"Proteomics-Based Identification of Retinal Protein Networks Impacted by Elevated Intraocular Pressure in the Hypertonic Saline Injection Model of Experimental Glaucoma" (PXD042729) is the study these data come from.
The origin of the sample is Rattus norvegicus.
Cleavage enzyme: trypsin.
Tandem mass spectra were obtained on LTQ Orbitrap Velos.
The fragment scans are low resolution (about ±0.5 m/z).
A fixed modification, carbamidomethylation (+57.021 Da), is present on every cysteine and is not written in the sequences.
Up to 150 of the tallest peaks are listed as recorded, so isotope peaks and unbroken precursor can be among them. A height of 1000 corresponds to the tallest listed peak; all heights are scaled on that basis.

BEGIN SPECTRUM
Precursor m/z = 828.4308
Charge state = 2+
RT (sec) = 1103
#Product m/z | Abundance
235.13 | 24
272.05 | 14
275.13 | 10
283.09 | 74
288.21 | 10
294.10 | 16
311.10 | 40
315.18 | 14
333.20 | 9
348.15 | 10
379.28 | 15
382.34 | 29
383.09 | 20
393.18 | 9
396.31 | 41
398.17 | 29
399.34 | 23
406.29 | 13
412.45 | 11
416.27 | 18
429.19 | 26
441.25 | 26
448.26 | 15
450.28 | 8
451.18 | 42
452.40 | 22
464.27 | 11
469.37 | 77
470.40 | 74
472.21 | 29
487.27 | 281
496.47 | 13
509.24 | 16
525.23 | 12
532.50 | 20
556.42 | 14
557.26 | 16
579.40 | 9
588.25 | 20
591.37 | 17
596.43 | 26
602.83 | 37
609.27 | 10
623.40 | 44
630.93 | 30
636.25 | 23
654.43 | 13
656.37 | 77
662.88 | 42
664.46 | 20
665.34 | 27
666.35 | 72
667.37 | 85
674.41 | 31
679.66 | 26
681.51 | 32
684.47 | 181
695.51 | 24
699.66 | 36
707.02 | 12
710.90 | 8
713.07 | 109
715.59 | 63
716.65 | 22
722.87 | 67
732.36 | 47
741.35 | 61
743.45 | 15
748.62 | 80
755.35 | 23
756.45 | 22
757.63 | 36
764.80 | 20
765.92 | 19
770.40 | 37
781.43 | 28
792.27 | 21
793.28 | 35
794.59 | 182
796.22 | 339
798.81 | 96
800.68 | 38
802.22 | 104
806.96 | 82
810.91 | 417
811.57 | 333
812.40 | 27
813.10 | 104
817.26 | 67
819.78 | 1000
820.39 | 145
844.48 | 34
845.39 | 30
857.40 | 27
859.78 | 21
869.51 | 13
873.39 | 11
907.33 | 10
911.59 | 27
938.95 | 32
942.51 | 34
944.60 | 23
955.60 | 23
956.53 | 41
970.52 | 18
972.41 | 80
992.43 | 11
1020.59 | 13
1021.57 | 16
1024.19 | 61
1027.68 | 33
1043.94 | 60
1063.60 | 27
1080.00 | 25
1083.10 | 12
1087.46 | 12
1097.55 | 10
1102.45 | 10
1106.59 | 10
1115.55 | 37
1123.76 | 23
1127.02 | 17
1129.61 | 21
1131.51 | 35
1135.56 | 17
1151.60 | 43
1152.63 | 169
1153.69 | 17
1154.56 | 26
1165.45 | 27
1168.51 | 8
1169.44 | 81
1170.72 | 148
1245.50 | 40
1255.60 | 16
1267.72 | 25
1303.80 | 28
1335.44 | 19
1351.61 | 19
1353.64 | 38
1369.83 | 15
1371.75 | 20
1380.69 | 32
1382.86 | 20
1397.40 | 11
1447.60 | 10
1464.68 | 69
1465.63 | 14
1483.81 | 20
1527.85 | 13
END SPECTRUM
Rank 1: QLNGRDQELDQALR - 0.90
Mods: none
Formula: C67H114N24O25
Calculated monoisotopic mass: 1654.8387 Da
Precursor error: +5.0 ppm
Intensity explained: 34%
Bonds covered: 3 of 13
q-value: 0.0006
Neutral mass: 1654.847 Da
Order not fixed by the main ion series: Q1-D6, E8-D10, Q11-R14
Peak assignments:
487.27: y4
844.48: y7
972.41: y8
684.47: b6
1169.44: b10
666.35: b6-H2O
667.37: b6-NH3
794.59: b7-H2O
1151.60: b10-H2O
1152.63: b10-NH3
1464.68: b13-NH3
656.37: a6
819.78: prec-H2O^2+
820.39: prec-NH3^2+
1153.69: b10-NH3 iso1
1465.63: b13-NH3 iso1